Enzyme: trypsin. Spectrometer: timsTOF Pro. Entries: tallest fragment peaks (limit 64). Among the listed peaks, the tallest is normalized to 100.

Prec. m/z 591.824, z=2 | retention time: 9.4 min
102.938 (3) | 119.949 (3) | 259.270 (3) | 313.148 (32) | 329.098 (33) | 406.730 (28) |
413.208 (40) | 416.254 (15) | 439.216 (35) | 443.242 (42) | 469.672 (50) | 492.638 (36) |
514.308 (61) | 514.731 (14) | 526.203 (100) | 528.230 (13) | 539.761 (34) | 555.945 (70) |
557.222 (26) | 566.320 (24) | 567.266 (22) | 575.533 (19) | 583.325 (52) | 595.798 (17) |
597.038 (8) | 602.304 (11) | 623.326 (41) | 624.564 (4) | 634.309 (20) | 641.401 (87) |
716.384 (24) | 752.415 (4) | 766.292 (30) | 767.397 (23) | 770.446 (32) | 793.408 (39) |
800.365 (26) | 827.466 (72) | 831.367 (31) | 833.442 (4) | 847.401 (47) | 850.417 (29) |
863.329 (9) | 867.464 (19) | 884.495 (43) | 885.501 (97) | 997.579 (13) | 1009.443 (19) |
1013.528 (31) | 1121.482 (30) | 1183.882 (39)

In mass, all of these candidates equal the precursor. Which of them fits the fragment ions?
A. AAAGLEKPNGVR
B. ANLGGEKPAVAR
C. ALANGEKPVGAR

B. Matches among the b and y ions: 0 for A, 8 for B and 0 for C.

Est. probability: 0.99
Peaks accounted for: y6 641.401; y8 827.466; precursor-NH3++ 583.325; y9 884.495; b5 413.208; y7 770.446; b8 767.397; y9-NH3 867.464; y4 416.254; y10 997.579